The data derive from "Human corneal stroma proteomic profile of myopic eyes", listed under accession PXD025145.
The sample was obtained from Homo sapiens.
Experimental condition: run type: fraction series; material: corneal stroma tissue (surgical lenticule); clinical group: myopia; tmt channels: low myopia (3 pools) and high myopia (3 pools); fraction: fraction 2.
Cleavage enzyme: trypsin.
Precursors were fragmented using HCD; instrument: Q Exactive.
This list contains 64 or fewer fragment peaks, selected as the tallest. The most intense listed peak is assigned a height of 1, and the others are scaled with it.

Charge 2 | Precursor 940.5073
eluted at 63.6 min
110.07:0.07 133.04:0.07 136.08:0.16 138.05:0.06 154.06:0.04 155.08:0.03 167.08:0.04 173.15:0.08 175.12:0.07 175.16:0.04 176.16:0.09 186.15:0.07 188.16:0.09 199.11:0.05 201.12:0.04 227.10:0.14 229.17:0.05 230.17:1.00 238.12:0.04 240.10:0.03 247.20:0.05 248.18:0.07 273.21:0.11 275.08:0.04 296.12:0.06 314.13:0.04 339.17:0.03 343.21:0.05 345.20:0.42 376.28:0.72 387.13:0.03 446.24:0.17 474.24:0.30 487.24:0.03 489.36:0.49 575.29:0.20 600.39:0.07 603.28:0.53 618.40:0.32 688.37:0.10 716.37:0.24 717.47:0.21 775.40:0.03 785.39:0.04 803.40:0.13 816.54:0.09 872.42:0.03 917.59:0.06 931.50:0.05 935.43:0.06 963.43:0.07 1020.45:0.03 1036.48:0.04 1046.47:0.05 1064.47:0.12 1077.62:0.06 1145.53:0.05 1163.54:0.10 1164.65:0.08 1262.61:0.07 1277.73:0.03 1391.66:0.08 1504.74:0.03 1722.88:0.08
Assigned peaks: 376.28 [y1]; 489.36 [y2]; 618.40 [y3]; 717.47 [y4]; 816.54 [y5]; 917.59 [y6]; 1077.62 [y7]; 1164.65 [y8]; 1277.73 [y9]; 345.20 [b1]; 474.24 [b2]; 603.28 [b3]; 716.37 [b4]; 803.40 [b5]; 963.43 [b6]; 1064.47 [b7]; 1163.54 [b8]; 1262.61 [b9]; 1391.66 [b10]; 1504.74 [b11]; 600.39 [y3-H2O]; 785.39 [b5-H2O]; 1046.47 [b7-H2O]; 1145.53 [b8-H2O]; 446.24 [a2]; 575.29 [a3]; 688.37 [a4]; 775.40 [a5]; 935.43 [a6]; 1036.48 [a7]; 931.50 [parent-H2O++]; 201.12 [internal LS]; 133.04 [immonium C(cam)]; 230.17 [whole tag]
Candidate sequences:
* [+229.1629]-DEELSC[+57.0215]TVVELK[+229.1629], high, 99%
Modifications: a TMT 6/10/11-plex tag on the N-terminus, carbamidomethylation on C6 and a TMT 6/10/11-plex tag on K12
Chemical formula: C75[13C]8H140N16[15N]2O28S
Source protein: Alpha-1-antichymotrypsin (SERPINA3, P01011)
Position in protein: 256-267
Neutral mass: 1879.000 Da
Residues whose order the peaks leave open: none